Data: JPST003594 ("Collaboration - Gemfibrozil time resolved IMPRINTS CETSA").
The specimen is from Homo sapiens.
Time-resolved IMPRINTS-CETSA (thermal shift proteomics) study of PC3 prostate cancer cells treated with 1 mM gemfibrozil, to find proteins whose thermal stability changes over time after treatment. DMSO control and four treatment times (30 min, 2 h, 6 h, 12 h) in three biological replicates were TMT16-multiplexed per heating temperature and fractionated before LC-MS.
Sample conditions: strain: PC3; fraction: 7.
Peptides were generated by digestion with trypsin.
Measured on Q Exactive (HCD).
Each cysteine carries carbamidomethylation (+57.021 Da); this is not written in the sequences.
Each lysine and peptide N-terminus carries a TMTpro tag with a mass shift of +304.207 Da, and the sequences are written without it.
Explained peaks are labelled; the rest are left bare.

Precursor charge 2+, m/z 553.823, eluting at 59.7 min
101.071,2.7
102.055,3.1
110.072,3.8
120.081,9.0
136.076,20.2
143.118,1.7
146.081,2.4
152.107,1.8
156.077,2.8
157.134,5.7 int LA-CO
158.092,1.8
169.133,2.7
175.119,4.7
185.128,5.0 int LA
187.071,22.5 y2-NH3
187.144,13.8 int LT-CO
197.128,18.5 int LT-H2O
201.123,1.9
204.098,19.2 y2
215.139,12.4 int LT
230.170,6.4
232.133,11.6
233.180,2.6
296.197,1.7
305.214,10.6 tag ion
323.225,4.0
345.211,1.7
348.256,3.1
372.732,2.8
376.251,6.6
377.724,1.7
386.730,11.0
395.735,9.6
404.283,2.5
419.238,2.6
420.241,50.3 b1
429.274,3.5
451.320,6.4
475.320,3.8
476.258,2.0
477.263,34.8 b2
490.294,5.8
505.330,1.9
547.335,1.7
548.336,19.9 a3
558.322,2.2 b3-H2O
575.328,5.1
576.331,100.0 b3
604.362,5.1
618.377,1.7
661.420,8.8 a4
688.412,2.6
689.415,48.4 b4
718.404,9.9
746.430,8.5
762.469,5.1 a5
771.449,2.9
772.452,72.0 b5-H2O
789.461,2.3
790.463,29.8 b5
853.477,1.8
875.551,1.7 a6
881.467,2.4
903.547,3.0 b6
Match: DGVLTLAN
ID confidence: confident, 98%
Monoisotopic mass: 1105.6304 Da
Cleavages seen: 6 of 7
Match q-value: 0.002
Taxon: Homo sapiens
Peptide ends: one end was not made by the enzyme
Residues whose order the peaks leave open: A7-N8